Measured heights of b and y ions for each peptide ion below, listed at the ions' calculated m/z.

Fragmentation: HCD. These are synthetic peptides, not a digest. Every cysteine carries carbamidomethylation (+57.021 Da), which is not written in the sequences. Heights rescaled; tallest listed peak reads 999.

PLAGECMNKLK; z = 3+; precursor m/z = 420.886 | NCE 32
147.11/969(y1) 211.14/799(b2) 251.67/10(y4++) 260.20/529(y2) 282.18/390(b3) 317.19/30(y5++) 339.20/519(b4) 388.29/370(y3)
397.21/440(y6++) 461.73/140(y7++) 468.25/500(b5) 490.24/819(y8++) 502.33/839(y4) 525.76/999(y9++) 582.30/220(y10++) 628.28/240(b6)
633.38/669(y5) 759.32/70(b7) 793.41/679(y6) 873.36/30(b8) 922.45/170(y7) 979.47/529(y8) 1001.45/20(b9) 1050.51/220(y9)

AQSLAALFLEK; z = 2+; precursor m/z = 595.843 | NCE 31
147.11/80(y1) 200.10/669(b2) 276.16/80(y2) 287.14/190(b3) 389.24/130(y3) 400.22/10(b4) 536.31/210(y4) 649.39/150(y5)
655.38/10(b7) 720.43/320(y6) 791.47/579(y7) 904.55/240(y8) 991.58/999(y9)

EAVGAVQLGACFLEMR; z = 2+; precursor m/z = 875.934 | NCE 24
175.12/40(y1) 201.09/70(b2) 300.16/50(b3) 306.16/70(y2) 357.18/50(b4) 428.21/330(b5) 435.20/120(y3) 527.28/130(b6)
548.29/60(y4) 655.34/120(b7) 695.35/40(y5) 768.43/210(b8) 775.89/190(y14++) 855.39/180(y6) 926.42/200(y7) 983.44/999(y8)
1096.53/430(y9) 1224.59/509(y10) 1323.65/180(y11) 1451.71/70(y13)

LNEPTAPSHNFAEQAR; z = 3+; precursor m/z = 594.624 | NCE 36
175.12/120(y1) 228.13/689(b2) 246.16/50(y2) 252.13/240(y4++) 357.18/140(b3) 374.21/130(y3) 486.74/390(y8++) 503.26/130(y4)
530.25/200(y9++) 555.28/30(b5) 574.29/310(y5) 578.78/999(y10++) 614.30/420(y11++) 664.82/150(y12++) 713.35/340(y13++) 721.36/370(y6)
768.86/130(b14++) 835.41/649(y7) 972.46/210(y8) 1059.50/210(y9) 1156.55/679(y10) 1227.59/100(y11) 1328.63/50(y12) 1425.69/10(y13)

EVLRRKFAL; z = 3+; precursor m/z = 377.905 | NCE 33
132.10/789(y1) 203.14/160(y2) 229.12/40(b2) 327.71/50(b5++) 391.75/390(b6++) 395.76/290(y6++) 452.30/509(y7++) 465.29/350(b7++)
478.30/999(y4) 500.81/619(b8++) 501.83/490(y8++) 654.40/50(b5)

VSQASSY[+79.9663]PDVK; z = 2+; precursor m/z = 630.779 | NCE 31
147.11/90(y1) 187.11/100(b2) 246.18/330(y2) 315.17/130(b3) 386.20/210(b4) 394.66/30(y6++) 438.18/120(y7++) 458.26/519(y4)
473.24/20(b5) 537.73/50(y9++) 581.24/70(y10++) 788.32/360(y6) 803.30/10(b7) 875.35/999(y7) 946.39/939(y8) 1161.48/100(y10)

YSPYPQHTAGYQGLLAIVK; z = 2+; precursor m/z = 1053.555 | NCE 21
246.18/50(y2) 348.16/30(b3) 359.27/30(y3) 511.22/40(b4) 736.33/40(b6) 798.45/619(y15++) 838.91/50(b15++) 873.39/50(b7)
874.43/140(b16++) 928.51/999(y17++) 930.97/160(b17++) 972.02/70(y18++) 980.50/140(b18++) 1045.47/140(b9) 1061.64/40(y10) 1132.67/60(y11)
1233.72/70(y12) 1265.56/30(b11) 1370.78/50(y13) 1393.62/20(b12) 1563.72/30(b14) 1595.89/110(y15) 1676.81/30(b15) 1747.84/50(b16)
1860.93/40(b17)

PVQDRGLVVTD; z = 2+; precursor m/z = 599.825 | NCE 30
134.04/90(y1) 197.13/300(b2) 235.09/809(y2) 325.19/120(b3) 334.16/110(y3) 383.71/440(b7++) 433.25/869(b8++) 482.78/420(b9++)
533.31/160(b10++) 603.33/110(y6) 766.42/380(b7) 865.49/999(b8) 874.46/80(y8) 964.56/729(b9) 1002.52/340(y9) 1101.59/90(y10)

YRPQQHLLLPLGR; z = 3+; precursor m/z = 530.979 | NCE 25
405.70/599(b6++) 442.28/699(y4) 462.25/999(b7++) 518.79/699(b8++) 555.36/400(y5) 575.33/400(b9++) 668.45/799(y6) 673.34/100(b5)
781.53/200(y7) 810.40/200(b6)

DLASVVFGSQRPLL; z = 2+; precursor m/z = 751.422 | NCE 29
229.12/370(b2) 245.19/20(y2) 300.16/300(b3) 342.24/180(y3) 387.19/220(b4) 459.26/30(y8++) 486.26/210(b5) 498.34/110(y4)
508.80/20(y9++) 558.33/20(y10++) 585.32/170(b6) 626.40/90(y5) 713.43/190(y6) 732.39/30(b7) 770.45/779(y7) 789.41/20(b8)
917.52/999(y8) 1016.59/799(y9) 1115.66/150(y10) 1160.61/130(b11) 1202.69/150(y11) 1273.73/40(y12)

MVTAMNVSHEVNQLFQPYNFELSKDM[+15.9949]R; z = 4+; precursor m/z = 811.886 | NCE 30
175.12/50(y1) 231.12/659(b2) 322.15/480(y2) 332.16/190(b3) 383.20/20(y6++) 403.20/50(b4) 437.18/60(y3) 521.26/50(y8++)
534.24/20(b5) 565.28/60(y4) 578.28/90(y9++) 600.28/20(b11++) 648.28/60(b6) 652.31/170(y5) 657.30/60(b12++) 659.81/60(y10++)
708.33/999(y11++) 721.33/150(b13++) 765.39/180(y6) 772.36/130(y12++) 777.87/70(b14++) 833.40/30(y20+++) 834.38/40(b8) 845.90/230(y13++)
851.41/20(b15++) 894.43/160(y7) 902.44/120(y14++) 904.43/50(y22+++) 948.11/40(y23+++) 966.47/30(y15++) 971.44/20(b9) 1005.48/170(y25+++)
1023.49/70(y16++) 1041.50/120(y8) 1100.49/80(b10) 1137.55/40(y18++) 1155.55/130(y9) 1199.55/100(b11) 1249.59/40(y20++) 1313.60/70(b12)
1318.61/50(y10) 1415.66/330(y11) 1441.66/20(b13)